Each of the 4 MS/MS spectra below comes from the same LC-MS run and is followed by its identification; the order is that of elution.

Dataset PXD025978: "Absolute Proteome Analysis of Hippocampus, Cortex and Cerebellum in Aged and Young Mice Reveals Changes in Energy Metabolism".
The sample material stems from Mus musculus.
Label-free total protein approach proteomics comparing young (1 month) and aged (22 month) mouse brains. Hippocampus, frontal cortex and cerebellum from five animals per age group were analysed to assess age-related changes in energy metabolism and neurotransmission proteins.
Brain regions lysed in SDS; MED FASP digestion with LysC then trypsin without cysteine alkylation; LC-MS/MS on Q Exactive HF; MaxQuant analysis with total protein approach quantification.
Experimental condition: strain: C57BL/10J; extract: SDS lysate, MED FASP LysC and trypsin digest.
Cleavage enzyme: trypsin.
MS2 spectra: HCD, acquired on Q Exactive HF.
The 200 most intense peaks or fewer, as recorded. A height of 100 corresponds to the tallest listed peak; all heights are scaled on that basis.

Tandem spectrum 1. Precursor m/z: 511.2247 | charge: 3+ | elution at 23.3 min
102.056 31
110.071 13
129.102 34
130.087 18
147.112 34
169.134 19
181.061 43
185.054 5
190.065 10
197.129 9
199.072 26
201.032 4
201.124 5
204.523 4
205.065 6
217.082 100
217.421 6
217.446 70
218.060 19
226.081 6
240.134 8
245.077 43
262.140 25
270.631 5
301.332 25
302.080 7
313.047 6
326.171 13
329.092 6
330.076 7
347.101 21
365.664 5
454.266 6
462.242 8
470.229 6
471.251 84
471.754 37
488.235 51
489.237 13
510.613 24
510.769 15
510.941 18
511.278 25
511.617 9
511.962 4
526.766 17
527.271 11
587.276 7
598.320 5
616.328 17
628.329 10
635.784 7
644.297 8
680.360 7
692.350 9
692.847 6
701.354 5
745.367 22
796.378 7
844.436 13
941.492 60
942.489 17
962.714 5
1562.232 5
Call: DENCEPVEKPEDK
Match confidence: 99%
Close rivals: none in contention
Fragment assignments:
m/z 217.082: a_2
m/z 471.251: y_8++
m/z 941.492: y_8
m/z 488.235: y_4
m/z 245.077: b_2
m/z 471.754: y_8++ M+1
m/z 129.102: y_1-H2O
m/z 147.112: y_1
m/z 102.056: imm. E
m/z 262.140: y_2
m/z 745.367: y_6
m/z 347.101: ENC internal
m/z 218.060: NC internal
m/z 169.134: PV-CO internal
m/z 130.087: y_1-NH3
m/z 942.489: y_8 M+1
m/z 526.766: y_9-H2O++
m/z 616.328: y_5
m/z 326.171: EPV internal
m/z 489.237: y_4 M+1
m/z 844.436: y_7
m/z 527.271: y_9-H2O++ M+1
m/z 190.065: NC-CO internal
m/z 197.129: PV internal
m/z 462.242: y_8-H2O++
m/z 644.297: y_11++
m/z 635.784: y_11-NH3++
m/z 587.276: y_10++
m/z 680.360: PVEKPE internal
m/z 329.092: ENC-H2O internal
m/z 454.266: PVEK internal
m/z 598.320: y_5-H2O

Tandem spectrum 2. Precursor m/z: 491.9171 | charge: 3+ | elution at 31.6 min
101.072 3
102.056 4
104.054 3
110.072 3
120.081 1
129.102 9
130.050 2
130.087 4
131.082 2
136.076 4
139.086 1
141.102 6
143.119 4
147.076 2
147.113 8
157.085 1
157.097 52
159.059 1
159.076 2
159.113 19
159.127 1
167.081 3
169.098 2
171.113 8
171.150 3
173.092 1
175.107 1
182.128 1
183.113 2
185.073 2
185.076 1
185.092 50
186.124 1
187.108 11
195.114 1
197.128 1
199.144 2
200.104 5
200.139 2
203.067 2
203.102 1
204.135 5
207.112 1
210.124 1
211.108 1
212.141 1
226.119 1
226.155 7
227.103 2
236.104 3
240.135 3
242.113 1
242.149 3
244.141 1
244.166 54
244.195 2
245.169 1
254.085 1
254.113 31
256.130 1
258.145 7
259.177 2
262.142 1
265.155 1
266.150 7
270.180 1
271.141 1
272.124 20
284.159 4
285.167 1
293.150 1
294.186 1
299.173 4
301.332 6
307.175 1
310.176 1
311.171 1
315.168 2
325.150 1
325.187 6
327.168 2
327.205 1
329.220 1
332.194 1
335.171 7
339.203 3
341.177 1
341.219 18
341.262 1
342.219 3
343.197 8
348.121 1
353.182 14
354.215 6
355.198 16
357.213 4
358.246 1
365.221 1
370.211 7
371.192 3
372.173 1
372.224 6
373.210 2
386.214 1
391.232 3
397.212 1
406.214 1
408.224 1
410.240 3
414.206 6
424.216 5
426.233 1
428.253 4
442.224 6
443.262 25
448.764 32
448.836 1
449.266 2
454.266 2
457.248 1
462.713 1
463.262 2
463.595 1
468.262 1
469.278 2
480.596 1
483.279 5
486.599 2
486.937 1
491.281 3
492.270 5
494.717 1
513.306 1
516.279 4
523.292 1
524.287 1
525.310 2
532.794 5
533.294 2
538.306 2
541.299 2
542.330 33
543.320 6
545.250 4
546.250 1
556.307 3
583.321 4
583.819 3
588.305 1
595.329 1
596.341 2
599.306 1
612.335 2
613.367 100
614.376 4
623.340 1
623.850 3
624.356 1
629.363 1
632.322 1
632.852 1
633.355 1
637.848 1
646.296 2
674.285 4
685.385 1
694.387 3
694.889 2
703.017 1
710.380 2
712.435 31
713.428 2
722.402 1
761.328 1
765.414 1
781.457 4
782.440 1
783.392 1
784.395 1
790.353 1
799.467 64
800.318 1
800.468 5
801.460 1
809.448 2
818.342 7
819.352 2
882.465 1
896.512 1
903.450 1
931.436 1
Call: RQEMESGITTPPK
Match confidence: 90%
Close rivals: none in contention
Fragment assignments:
m/z 244.166: y_2
m/z 341.219: y_3
m/z 129.102: y_1-H2O
m/z 171.113: y_3++
m/z 147.113: y_1
m/z 226.155: y_2-H2O
m/z 818.342: b_7
m/z 414.206: b_3
m/z 543.320: y_5
m/z 357.213: y_7++
m/z 545.250: b_4
m/z 102.056: imm. E
m/z 130.087: y_1-NH3
m/z 101.072: imm. Q
m/z 104.054: imm. M
m/z 342.219: y_3 M+1
m/z 819.352: b_7 M+1
m/z 245.169: y_2 M+1
m/z 761.328: b_6
m/z 931.436: b_8
m/z 790.353: a_7
m/z 386.214: a_3
m/z 782.440: y_8-H2O
m/z 546.250: b_4 M+1
m/z 285.167: b_2

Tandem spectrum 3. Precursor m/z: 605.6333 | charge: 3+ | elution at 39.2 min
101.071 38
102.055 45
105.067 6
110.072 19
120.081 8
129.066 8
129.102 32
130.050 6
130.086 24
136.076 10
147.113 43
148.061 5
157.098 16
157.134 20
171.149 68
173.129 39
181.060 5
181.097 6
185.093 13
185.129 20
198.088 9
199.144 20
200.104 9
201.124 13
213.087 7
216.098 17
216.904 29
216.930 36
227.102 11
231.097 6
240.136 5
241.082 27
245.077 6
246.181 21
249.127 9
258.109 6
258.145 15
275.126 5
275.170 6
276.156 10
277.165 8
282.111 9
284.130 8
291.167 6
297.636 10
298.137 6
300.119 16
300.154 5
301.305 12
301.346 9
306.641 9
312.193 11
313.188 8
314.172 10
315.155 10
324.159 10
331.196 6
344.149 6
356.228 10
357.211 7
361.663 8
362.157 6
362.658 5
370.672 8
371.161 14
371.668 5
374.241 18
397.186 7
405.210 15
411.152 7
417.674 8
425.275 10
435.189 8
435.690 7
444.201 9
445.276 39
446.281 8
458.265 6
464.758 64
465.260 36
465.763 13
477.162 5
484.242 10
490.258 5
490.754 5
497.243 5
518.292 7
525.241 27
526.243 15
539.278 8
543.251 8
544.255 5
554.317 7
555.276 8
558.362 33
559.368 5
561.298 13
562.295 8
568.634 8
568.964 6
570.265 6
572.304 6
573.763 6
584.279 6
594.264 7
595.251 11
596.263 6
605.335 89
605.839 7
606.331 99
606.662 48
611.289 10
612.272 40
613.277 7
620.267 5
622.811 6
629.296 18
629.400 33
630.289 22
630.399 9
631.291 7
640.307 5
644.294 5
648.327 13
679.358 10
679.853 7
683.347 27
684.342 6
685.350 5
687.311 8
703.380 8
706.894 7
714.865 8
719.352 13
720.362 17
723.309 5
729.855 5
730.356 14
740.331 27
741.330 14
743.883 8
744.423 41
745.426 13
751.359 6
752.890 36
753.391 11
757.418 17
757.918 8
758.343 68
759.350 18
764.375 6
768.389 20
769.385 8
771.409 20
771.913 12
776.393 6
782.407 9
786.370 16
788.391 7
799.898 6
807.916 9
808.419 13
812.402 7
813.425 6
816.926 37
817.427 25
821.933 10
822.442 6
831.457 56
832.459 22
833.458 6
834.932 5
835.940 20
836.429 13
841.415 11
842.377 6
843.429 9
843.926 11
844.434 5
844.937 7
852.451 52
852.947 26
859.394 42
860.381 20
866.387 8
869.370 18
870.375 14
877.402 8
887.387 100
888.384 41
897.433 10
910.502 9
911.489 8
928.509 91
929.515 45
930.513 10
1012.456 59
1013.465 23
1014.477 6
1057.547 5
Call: EERQSQEPSDALAQVK
Match confidence: 99%
Close rivals: none in contention
Fragment assignments:
m/z 887.387: b_7
m/z 928.509: y_9
m/z 758.343: b_6
m/z 464.758: y_9++
m/z 831.457: y_8
m/z 102.055: a_1
m/z 929.515: y_9 M+1
m/z 147.113: y_1
m/z 859.394: a_7
m/z 744.423: y_7
m/z 888.384: b_7 M+1
m/z 612.272: b_5-H2O
m/z 445.276: y_4
m/z 101.071: imm. Q
m/z 465.260: y_9++ M+1
m/z 629.400: y_6
m/z 558.362: y_5
m/z 129.102: y_1-H2O
m/z 241.082: b_2-H2O
m/z 525.241: b_4-H2O
m/z 740.331: b_6-H2O
m/z 130.086: y_1-NH3
m/z 630.289: b_5
m/z 832.459: y_8 M+1
m/z 246.181: y_2
m/z 157.134: AL-CO internal
m/z 185.129: AL internal
m/z 759.350: b_6 M+1
m/z 869.370: b_7-H2O
m/z 374.241: y_3
m/z 216.098: QS internal
m/z 157.098: PS-CO internal
m/z 300.119: PSD internal
m/z 526.243: b_4-H2O M+1
m/z 870.375: b_7-H2O M+1
m/z 371.161: b_6-NH3++
m/z 741.330: b_6-H2O M+1
m/z 185.093: PS internal
m/z 745.426: y_7 M+1
m/z 465.763: y_9++ M+2
m/z 227.102: EP internal
m/z 843.926: y_15++ M+1
m/z 930.513: y_9 M+2
m/z 356.228: y_3-H2O
m/z 484.242: PSDAL internal
m/z 444.201: b_7++
m/z 198.088: QS-H2O internal
m/z 910.502: y_9-H2O
m/z 306.641: b_5-H2O++
m/z 843.429: y_15++
m/z 200.104: AQ internal
m/z 282.111: PSD-H2O internal
m/z 630.399: y_6 M+1
m/z 555.276: PSDALA internal
m/z 543.251: b_4
m/z 446.281: y_4 M+1
m/z 370.672: b_6-H2O++
m/z 313.188: LAQ internal
m/z 911.489: y_9-NH3
m/z 435.189: b_7-H2O++
m/z 357.211: y_3-NH3
m/z 613.277: b_5-H2O M+1
m/z 435.690: b_7-H2O++ M+1
m/z 631.291: b_5 M+1
m/z 844.937: y_15++ M+3
m/z 397.186: b_3-H2O
m/z 231.097: a_2
m/z 258.109: QE internal
m/z 833.458: y_8 M+2
m/z 559.368: y_5 M+1
m/z 1057.547: y_10
m/z 300.154: DAL internal
m/z 844.434: y_15++ M+2
m/z 544.255: b_4 M+1
m/z 620.267: b_11-H2O++
Likely interfering peptide: VVDEYSLNSGK [z=2] - b_2 199.144, y_3 291.167, b_3 314.172, y_4 405.210, y_5 518.292, y_7 768.389, y_8 897.433, y_9 1012.456

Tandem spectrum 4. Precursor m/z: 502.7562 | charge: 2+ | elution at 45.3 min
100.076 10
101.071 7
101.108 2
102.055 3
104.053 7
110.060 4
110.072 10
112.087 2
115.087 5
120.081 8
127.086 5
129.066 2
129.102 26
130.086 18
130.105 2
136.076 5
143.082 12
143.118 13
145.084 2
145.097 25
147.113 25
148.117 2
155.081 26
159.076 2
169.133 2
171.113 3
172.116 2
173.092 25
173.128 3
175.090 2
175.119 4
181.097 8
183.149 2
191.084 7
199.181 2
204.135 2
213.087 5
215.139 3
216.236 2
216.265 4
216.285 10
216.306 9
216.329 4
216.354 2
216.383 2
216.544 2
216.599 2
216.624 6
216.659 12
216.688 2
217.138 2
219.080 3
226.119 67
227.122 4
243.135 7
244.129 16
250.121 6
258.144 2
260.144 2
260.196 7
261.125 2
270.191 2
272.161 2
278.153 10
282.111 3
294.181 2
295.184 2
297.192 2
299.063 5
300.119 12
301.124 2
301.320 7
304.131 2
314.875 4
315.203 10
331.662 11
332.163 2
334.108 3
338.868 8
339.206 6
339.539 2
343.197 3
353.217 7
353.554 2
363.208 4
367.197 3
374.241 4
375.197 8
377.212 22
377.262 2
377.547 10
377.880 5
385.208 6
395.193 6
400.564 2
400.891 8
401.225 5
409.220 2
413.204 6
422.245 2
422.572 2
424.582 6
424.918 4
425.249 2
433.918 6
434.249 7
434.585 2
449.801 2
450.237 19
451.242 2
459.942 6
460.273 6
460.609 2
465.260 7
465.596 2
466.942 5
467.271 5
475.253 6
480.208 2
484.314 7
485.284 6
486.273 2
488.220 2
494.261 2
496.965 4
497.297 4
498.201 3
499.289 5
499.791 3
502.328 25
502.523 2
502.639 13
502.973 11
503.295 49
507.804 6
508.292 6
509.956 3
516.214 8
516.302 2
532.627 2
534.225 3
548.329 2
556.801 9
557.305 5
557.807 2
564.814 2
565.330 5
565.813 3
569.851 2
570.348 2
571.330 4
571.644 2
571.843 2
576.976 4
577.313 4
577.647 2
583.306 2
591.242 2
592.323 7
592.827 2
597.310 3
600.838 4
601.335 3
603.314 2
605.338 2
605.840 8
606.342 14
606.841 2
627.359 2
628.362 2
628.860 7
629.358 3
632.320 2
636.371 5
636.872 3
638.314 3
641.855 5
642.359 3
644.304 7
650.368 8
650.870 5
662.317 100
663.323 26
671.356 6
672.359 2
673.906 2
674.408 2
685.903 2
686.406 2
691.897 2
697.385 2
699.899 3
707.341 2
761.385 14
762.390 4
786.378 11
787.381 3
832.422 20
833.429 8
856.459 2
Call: ATAVPDSLCK
Match confidence: 99%
Close rivals: none in contention
Fragment assignments:
m/z 662.317: y_6
m/z 226.119: b_3-H2O
m/z 663.323: y_6 M+1
m/z 129.102: y_1-H2O
m/z 155.081: b_2-H2O
m/z 173.092: b_2
m/z 147.113: y_1
m/z 145.097: a_2
m/z 832.422: y_8
m/z 450.237: y_4
m/z 130.086: y_1-NH3
m/z 244.129: b_3
m/z 761.385: y_7
m/z 300.119: PDS internal
m/z 331.662: y_6++
m/z 315.203: a_4
m/z 516.214: PDSLC internal
m/z 833.429: y_8 M+1
m/z 644.304: y_6-H2O
m/z 413.204: PDSL internal
m/z 250.121: y_2
m/z 227.122: b_3-H2O M+1
m/z 363.208: y_3
m/z 762.390: y_7 M+1
m/z 282.111: PDS-H2O internal
m/z 343.197: b_4
m/z 332.163: y_6++ M+1
m/z 148.117: y_1 M+1
m/z 101.108: imm. K
m/z 304.131: SLC internal
m/z 451.242: y_4 M+1
m/z 272.161: TAV internal
m/z 301.124: PDS internal M+1
m/z 130.105: y_1-H2O M+1